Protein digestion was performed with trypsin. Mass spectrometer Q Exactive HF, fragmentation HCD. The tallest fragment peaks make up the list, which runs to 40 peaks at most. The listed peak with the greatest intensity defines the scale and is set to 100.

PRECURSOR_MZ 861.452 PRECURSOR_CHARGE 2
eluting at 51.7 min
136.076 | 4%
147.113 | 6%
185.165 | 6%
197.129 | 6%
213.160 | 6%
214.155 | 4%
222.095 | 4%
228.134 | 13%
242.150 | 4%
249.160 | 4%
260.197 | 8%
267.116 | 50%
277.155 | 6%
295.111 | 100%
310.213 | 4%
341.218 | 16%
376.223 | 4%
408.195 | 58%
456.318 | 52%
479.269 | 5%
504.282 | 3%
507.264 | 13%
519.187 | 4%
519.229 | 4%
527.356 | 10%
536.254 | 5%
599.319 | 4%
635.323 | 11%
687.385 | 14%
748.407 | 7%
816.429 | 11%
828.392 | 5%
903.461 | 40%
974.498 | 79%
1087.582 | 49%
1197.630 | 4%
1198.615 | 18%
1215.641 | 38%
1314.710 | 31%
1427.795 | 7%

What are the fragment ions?
147.113 (y1), 260.197 (y2), 456.318 (y4), 527.356 (y5), 687.385 (y6), 816.429 (y7), 903.461 (y8), 974.498 (y9), 1087.582 (y10), 1215.641 (y11), 1314.710 (y12), 1427.795 (y13), 295.111 (b2), 408.195 (b3), 507.264 (b4), 635.323 (b5), 748.407 (b6), 1197.630 (y11-H2O), 1198.615 (y11-NH3), 599.319 (y11-H2O(2+)), 267.116 (a2), 479.269 (a4), 185.165 (int IV-CO), 197.129 (int PV), 213.160 (int IV), 214.155 (int QI-CO), 228.134 (int VQ), 242.150 (int QI), 249.160 (int YI-CO), 277.155 (int YI), 310.213 (int PVI), 341.218 (int IVQ), 376.223 (int YIV), 504.282 (int YIVQ), 136.076 (immonium Y)

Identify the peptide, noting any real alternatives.
  MYIVQIASEC(cam)APVIK, probability 99%

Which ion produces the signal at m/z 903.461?
m/z 903.461 represents y8, namely the last 8 residues (SECAPVIK), charge 1+.

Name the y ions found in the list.
y1, y2, y4, y5, y6, y7, y8, y9, y10, y11, y12 and y13.

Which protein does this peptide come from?
Probable glycogen synthase 2 (glgA2, P72623), residues 1 to 15.